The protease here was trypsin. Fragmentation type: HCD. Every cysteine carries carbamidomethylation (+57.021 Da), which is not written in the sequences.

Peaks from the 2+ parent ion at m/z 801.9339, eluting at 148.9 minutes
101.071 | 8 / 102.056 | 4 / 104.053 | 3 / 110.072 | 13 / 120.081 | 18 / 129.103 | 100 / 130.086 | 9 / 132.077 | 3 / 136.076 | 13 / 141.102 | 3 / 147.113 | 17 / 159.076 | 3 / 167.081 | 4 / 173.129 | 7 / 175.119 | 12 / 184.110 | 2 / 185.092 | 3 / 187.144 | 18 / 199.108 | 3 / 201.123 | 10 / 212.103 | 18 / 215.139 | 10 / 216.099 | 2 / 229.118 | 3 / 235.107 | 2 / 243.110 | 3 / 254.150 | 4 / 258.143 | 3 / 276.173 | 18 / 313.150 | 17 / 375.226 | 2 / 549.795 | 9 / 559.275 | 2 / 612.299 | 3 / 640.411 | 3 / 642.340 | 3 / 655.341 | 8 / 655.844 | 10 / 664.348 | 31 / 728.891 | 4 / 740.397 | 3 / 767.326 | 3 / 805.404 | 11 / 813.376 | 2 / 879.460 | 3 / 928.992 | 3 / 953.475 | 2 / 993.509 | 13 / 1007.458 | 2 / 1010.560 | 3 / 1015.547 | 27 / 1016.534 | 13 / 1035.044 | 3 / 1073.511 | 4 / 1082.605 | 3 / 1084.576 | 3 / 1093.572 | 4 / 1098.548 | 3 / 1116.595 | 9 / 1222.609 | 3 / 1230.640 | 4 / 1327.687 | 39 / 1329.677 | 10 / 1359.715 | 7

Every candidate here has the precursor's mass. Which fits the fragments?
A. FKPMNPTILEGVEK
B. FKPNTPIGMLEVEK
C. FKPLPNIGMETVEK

B (FKPNTPIGMLEVEK).

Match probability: 0.99
Fragment annotation: 102.056 imm. E; 104.053 imm. M; 120.081 imm. F; 129.103 y1-H2O; 130.086 y1-NH3; 147.113 y1; 258.143 y2-H2O; 276.173 b2; 313.150 int(PNT); 375.226 y3; 549.795 y10-H2O 2+; 655.341 b12-H2O 2+; 655.844 b12-NH3 2+; 664.348 b12 2+; 728.891 b13 2+; 805.404 y7; 1015.547 y9; 1116.595 y10; 1230.640 y11; 1327.687 b12